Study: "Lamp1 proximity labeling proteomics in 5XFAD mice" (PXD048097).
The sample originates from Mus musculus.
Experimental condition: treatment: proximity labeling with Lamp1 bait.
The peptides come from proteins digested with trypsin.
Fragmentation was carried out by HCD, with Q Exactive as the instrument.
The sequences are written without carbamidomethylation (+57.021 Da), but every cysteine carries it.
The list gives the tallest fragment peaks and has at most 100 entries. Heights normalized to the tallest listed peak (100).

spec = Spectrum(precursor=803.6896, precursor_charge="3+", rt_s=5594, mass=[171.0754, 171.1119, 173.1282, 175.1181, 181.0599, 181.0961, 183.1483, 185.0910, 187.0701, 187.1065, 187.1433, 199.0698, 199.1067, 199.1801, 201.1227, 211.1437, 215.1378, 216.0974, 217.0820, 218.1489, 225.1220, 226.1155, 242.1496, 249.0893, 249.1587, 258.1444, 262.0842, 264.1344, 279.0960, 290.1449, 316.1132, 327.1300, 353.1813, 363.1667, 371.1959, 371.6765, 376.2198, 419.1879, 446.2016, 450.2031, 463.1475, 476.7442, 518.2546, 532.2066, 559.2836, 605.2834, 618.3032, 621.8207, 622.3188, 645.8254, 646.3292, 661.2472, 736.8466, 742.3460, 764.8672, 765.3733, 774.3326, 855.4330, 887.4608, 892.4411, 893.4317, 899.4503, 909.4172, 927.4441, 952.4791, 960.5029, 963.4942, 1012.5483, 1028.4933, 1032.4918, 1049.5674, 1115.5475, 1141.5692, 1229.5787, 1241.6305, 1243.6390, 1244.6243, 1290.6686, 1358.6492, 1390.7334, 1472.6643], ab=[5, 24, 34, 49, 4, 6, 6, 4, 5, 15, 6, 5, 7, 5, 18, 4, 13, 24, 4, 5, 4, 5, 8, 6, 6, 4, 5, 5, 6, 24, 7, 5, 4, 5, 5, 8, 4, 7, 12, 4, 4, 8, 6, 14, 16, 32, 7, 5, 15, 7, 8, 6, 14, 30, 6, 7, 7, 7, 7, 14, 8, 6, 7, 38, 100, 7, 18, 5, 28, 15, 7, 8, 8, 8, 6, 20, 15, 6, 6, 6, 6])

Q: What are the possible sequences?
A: PTM[+15.9949]ADELYDQNYPIHSVEDR
Assignment confidence: very high, 99%
Alternatives: nothing close

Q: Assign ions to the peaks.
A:
175.1181: y1
290.1449: y2
419.1879: y3
518.2546: y4
605.2834: y5
742.3460: y6
371.6765: y6++
855.4330: y7
952.4791: y8
476.7442: y8++
1115.5475: y9
1229.5787: y10
1472.6643: y12
736.8466: y12++
199.1067: b2
532.2066: b5
661.2472: b6
774.3326: b7
363.1667: y6-NH3++
181.0961: b2-H2O
353.1813: b4-CH4SO
171.1119: a2
183.1483: int(PI-CO)
187.0701: int(AD)
187.1065: int(SV)
211.1437: int(PI)
249.0893: int(TM[+15.9949])
279.0960: int(YD)
316.1132: int(ADE)
463.1475: int(M[+15.9949]ADE)

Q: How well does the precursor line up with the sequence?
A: Error -5.0 ppm vs. calculated m/z 803.6936.

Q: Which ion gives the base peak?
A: That peak, m/z 952.4791, is y8: the last 8 residues (PIHSVEDR), charge 1+.

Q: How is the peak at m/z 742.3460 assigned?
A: m/z 742.3460 is labelled y6, which refers to the last 6 residues (HSVEDR), charge 1+.